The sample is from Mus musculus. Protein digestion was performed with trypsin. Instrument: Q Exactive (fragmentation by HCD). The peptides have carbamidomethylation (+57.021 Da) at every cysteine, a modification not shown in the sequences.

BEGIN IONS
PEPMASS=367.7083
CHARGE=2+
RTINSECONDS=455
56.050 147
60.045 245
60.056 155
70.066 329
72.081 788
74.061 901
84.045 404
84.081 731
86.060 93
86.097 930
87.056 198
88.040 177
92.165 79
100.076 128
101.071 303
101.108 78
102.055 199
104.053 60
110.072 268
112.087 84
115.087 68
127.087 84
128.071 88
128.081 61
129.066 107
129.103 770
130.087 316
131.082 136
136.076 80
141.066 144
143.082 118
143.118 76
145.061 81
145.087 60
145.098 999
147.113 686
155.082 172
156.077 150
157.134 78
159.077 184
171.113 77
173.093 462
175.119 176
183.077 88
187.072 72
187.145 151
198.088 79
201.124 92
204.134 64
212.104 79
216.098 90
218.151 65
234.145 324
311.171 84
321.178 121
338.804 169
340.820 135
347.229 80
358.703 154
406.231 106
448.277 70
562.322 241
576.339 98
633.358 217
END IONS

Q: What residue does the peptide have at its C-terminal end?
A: K (lysine).

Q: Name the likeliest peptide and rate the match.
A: TANTISK (high)

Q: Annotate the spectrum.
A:
147.113,y1
234.145,y2
347.229,y3
448.277,y4
562.322,y5
633.358,y6
173.093,b2
129.103,y1-H2O
130.087,y1-NH3
155.082,b2-H2O
74.061,a1
145.098,a2
358.703,parent-H2O++
60.045,S immonium
84.081,K-NH3 immonium
86.097,L/I immonium
87.056,N immonium
101.108,K immonium

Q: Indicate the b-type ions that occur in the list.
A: b2.

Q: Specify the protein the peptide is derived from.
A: Protein kinase C beta type (Prkcb, P68404), residues 321 to 327.